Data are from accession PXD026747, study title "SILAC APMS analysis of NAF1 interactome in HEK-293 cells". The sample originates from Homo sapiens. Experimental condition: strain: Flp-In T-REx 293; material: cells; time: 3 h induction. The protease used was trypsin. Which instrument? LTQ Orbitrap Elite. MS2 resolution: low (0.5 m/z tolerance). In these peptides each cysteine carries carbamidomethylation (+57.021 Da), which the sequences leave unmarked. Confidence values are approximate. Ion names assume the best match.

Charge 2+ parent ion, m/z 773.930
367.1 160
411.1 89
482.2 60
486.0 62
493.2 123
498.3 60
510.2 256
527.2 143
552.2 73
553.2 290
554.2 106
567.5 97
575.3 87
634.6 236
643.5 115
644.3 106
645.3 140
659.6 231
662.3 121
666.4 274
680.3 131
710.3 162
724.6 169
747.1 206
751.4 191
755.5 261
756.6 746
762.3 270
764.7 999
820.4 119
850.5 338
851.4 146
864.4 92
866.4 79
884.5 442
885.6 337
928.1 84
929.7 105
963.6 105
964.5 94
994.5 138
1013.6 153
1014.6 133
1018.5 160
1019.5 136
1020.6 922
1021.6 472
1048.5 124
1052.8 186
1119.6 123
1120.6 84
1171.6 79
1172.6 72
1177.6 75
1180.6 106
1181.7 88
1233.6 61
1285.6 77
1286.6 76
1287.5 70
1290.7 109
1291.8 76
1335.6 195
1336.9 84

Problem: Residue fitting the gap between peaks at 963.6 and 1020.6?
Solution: Peak-to-peak difference 57.0; matches glycine (G), residue mass 57.0.

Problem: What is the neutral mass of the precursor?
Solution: 1545.845 Da, from (m/z − 1.00728) × 2.

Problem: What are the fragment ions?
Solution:
mz,ion
367.1,y3 +SEK[Label:2H(4)]
553.2,y4 +W
666.4,y5 +L
850.5,y7 +AL
963.6,y8 +L
482.2,y8 2+
1020.6,y9 +G
1119.6,y10 +V
1233.6,y11 +N
1290.7,y12 +G
527.2,b6
994.5,b11
1180.6,b12 +W
411.1,b5-NH3
510.2,b6-NH3
680.3,b8-NH3
751.4,b9-NH3
864.4,b10-NH3
764.7,parent-H2O 2+
554.2,y4 isotope
851.4,y7 isotope
1021.6,y9 isotope
1120.6,y10 isotope
1181.7,b12 isotope
1291.8,y12 isotope

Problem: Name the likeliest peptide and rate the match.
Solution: AGQGNVGLALLWSEK[Label:2H(4)]
Probability correct: 99%
Alternative assignments: none

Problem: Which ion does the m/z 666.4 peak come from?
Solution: Ion: y5. m/z: 666.4. Corresponds to the last 5 residues (LWSEK), charge 1+.

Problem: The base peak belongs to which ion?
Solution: m/z 764.7 represents parent-H2O 2+, namely the whole peptide after loss of water.

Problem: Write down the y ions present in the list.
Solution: y3, y4, y5, y7, y8, y9, y10, y11 and y12.

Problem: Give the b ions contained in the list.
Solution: b6, b11 and b12.